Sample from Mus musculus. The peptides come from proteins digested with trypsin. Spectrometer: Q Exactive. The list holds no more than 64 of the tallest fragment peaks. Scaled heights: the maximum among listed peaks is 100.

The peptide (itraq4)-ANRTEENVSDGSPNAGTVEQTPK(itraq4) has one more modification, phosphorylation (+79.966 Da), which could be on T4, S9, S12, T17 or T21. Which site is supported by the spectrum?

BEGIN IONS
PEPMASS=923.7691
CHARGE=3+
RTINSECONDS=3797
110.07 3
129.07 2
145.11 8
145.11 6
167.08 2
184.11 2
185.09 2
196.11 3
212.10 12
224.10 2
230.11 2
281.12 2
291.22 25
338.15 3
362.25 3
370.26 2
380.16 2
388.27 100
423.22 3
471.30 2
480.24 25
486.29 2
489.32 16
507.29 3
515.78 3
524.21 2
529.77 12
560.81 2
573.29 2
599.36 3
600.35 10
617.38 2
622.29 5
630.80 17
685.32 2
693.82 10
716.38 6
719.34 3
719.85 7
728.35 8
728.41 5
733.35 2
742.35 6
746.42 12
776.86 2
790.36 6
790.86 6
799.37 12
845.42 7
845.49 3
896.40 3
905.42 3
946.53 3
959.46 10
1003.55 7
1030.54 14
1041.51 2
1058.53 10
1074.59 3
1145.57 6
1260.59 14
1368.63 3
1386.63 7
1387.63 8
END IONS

The site is S12: (itraq4)-ANRTEENVSDGS(ph)PNAGTVEQTPK(itraq4). Judged by b10++ at 630.80, b9 at 1145.57 and b10 at 1260.59, the fit is to S12 and not to S9. Putting the modification on S12 matches y7 at 946.53, y8 at 1003.55 and y9 at 1074.59; putting it on T17 does not. Putting the modification on S12 matches b7++ at 480.24, b10++ at 630.80 and b10 at 1260.59; putting it on T4 does not.

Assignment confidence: 0.99
Peak assignments:
291.22	y1
388.27	y2
489.32	y3
617.38	y4
746.42	y5
845.49	y6
946.53	y7
1003.55	y8
1074.59	y9
486.29	b3
716.38	b5
845.42	b6
423.22	b6++
959.46	b7
480.24	b7++
1058.53	b8
529.77	b8++
1145.57	b9
573.29	b9++
1260.59	b10
630.80	b10++
370.26	y2-H2O
471.30	y3-H2O
599.36	y4-H2O
600.35	y4-NH3
728.41	y5-H2O
1041.51	b8-NH3
622.29	b10-NH3++
1386.63	b12-H3PO4
693.82	b12-H3PO4++
742.35	b13-H3PO4++
799.37	b14-H3PO4++
1030.54	a8
129.07	internal AG
184.11	internal PN-CO
212.10	internal PN
230.11	internal QT
145.11	tag ion
1387.63	b12-H3PO4 iso1